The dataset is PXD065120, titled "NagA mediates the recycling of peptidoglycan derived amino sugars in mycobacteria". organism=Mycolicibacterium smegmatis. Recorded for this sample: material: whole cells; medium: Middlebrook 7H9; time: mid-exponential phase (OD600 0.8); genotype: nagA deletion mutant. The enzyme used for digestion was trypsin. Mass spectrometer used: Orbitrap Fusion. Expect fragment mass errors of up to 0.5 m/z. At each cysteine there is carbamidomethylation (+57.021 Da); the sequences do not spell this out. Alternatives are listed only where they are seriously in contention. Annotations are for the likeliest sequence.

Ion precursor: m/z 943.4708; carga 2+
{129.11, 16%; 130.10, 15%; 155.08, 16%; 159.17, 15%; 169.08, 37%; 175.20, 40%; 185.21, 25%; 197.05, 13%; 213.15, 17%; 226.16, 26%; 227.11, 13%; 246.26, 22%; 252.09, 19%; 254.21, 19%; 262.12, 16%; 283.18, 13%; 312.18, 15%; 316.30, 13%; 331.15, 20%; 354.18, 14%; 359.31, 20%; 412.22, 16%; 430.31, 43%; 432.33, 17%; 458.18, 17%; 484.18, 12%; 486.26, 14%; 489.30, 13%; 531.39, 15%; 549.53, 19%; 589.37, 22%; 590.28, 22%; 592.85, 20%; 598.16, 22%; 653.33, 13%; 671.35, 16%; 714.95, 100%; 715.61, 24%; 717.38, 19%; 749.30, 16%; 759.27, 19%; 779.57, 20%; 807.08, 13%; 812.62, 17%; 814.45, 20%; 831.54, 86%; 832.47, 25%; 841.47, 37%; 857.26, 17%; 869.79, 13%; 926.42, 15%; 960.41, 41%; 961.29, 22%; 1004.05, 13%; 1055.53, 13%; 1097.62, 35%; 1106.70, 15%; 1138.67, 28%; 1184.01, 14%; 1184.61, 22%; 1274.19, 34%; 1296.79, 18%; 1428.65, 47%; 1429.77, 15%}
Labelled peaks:
- y1, 175.20
- b3, 262.12
- a4, 331.15
- b4, 359.31
- a5, 430.31
- b5, 458.18
- y9²⁺, 549.53
- y10²⁺, 592.85
- y12²⁺, 714.95
- y6-NH3, 717.38
- y7-NH3, 814.45
- y7, 831.54
- y7+i, 832.47
- y15²⁺, 841.47
- b9, 926.42
- y8, 960.41
- y8+i, 961.29
- b10, 1055.53
- y9, 1097.62
- y10, 1184.61
- y12, 1428.65
- y12+i, 1429.77
Call: GFGPVPFSHEPNQGFLR [99%]
Formula: C88H124N24O23; Mass error: -0.0 ppm; Explained intensity: 48%; Bond coverage: 9 of 16; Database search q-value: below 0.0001; Neutral mass: 1884.927 Da